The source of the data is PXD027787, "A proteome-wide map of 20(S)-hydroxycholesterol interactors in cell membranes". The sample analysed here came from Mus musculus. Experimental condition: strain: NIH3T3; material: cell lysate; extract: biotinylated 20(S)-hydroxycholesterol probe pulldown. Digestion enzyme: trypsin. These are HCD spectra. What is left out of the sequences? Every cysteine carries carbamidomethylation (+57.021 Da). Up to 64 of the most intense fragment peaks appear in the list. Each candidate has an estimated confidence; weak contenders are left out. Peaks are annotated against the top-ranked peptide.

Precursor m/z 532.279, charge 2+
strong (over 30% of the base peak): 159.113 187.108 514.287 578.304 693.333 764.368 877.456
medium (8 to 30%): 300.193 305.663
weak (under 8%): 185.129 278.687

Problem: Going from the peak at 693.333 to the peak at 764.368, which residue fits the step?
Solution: Observed 71.035, residue mass 71.037, matched to alanine (A).

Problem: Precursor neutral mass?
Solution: That works out to 1062.543 Da: (m/z − 1.00728) × 2.

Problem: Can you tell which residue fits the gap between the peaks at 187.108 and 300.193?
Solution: For a gap of 113.085, the match is leucine or isoleucine (L/I), with residue mass 113.084.

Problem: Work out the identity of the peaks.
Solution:
- y4, 578.304
- y5 +D, 693.333
- y6 +A, 764.368
- y7 +L, 877.456
- b2 +SV, 187.108
- b3 +L, 300.193
- a2, 159.113
- internal LA, 185.129

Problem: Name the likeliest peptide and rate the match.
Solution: SVLADFQQR
Est. probability: 0.99
Could also be: none in contention

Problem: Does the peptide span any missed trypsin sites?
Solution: No site was missed.

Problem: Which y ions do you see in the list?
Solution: y4, y5, y6 and y7.

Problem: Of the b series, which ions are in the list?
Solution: b2 and b3.

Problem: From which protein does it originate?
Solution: Cartilage-associated protein (Crtap, Q9CYD3), residues 136 to 144.